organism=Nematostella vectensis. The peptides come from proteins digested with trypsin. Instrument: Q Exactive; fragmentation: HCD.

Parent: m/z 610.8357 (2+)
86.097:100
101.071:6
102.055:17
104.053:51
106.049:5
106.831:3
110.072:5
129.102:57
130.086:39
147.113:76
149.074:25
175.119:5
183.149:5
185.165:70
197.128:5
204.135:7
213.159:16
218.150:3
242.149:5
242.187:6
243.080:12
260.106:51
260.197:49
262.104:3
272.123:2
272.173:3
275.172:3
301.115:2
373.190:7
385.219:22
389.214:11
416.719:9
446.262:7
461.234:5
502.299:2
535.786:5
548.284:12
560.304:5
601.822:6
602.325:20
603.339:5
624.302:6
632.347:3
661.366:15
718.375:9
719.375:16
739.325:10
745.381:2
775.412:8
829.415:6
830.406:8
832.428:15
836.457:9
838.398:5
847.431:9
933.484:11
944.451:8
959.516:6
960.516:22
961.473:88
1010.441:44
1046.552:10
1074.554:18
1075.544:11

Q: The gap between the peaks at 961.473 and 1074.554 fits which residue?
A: The separation is 113.081, consistent with leucine or isoleucine (L/I) at residue mass 113.084.

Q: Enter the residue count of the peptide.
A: 10 residues.

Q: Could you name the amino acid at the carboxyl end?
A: The residue is lysine (K).

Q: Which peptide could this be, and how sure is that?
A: RIDYINGEIK (confidence 0.99)

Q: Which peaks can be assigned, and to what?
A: imm L/I 86.10 | imm E 102.06 | y1-H2O 129.10 | y1-NH3 130.09 | y1 147.11 | y2-H2O 242.19 | y2 260.20 | internal-NGE 301.12 | b3 385.22 | b7++ 416.72 | y4 446.26 | b4 548.28 | y5 560.30 | precursor-NH3++ 602.33 | b5 661.37 | b6 775.41 | b7 832.43 | y7 836.46 | a8 933.48 | b8-NH3 944.45 | b8 961.47 | y9-H2O 1046.55 | b9 1074.55

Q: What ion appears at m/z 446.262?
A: The peak at m/z 446.262 belongs to y4, i.e. the last 4 residues (GEIK), charge 1+.